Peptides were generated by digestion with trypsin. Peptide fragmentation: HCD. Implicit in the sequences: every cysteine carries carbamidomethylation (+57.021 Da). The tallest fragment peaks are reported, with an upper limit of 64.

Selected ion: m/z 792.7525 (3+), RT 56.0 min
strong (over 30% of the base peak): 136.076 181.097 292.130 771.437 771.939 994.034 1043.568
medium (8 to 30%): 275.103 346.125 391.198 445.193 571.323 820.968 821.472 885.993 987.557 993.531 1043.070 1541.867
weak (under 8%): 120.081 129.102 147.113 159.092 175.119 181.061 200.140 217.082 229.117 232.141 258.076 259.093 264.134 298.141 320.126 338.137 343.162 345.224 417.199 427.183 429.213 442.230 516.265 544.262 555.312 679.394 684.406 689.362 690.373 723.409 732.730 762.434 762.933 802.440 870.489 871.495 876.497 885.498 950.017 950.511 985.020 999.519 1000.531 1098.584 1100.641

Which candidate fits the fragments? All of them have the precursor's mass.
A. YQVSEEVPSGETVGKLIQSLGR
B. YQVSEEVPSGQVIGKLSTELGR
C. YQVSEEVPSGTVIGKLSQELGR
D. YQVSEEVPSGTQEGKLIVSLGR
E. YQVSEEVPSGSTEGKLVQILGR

C
b and y ion matches: 13 for A, 13 for B, 17 for C, 13 for D and 13 for E.

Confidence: 99%
What each peak is: y1 +R (175.12); y2 +G (232.14); y3 +L (345.22); y6 +SQE (689.36); y7 +L (802.44); y9 +GK (987.56); y10 +I (1100.64); y13++ +GTV (679.39); y15 +PS (1541.87); y15++ (771.44); y16++ +V (820.97); y17++ +E (885.50); y18++ +E (950.02); y19++ +S (993.53); y20++ +V (1043.07); b2 +YQ (292.13); b3 +V (391.20); y15-H2O++ (762.43); y15-NH3++ (762.93); y17-H2O++ (876.50); y19-NH3++ (985.02); y21-NH3++ (1098.58); b2-NH3 (275.10); a2 (264.13); int(SE) (217.08); int(EV) (229.12); int(EE) (259.09); int(PSGT) (343.16); int(SEE) (346.13); int(PSGTV) (442.23); int(VSEE) (445.19); int(PSGTVI) (555.31); immonium Y (136.08); y15++ isotope (771.94); y16++ isotope (821.47); y17++ isotope (885.99); y18++ isotope (950.51); y19++ isotope (994.03); y20++ isotope (1043.57)